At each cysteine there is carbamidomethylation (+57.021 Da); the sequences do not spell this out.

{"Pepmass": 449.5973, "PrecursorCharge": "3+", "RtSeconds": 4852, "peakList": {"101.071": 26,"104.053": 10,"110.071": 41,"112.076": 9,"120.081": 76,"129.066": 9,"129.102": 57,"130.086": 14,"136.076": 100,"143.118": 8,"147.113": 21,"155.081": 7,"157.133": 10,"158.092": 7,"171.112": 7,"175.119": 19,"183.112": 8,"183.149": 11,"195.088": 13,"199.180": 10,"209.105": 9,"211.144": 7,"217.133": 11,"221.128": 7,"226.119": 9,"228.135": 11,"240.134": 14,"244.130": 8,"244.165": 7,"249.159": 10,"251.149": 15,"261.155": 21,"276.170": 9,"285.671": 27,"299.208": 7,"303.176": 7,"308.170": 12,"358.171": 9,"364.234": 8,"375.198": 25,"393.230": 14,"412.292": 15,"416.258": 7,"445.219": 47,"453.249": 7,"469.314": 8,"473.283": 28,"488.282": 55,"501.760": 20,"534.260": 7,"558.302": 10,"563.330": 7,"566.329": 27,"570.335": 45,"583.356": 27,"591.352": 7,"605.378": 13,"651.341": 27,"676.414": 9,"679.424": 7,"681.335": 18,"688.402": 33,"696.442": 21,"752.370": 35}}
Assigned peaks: 129.102 is y1-H2O, 130.086 is y1-NH3, 136.076 is Imm-Y, 147.113 is y1, 244.130 is y2-NH3, 261.155 is y2, 299.208 is b3, 358.171 is y3-NH3, 375.198 is y3, 412.292 is b4, 469.314 is b5, 488.282 is y4, 566.329 is b6-NH3, 583.356 is b6, 651.341 is y5, 696.442 is b7
Interpretation: KGLIGNLYLNNK
Match confidence: very strong, 99%
Theoretical neutral mass: 1345.7718 Da | Explained intensity: 37% | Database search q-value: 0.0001 | Protein: Beta-galactosidase-1-like protein 2 (Glb1l2, Q3UPY5) | Position in protein: 502-513 | Precursor neutral mass: 1345.770 Da

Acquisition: Species sampled: Mus musculus. Sample details: genotype: wild type; material: kidney; extract: integral membrane fraction (carbonate-extracted); time: adult. Digested with trypsin.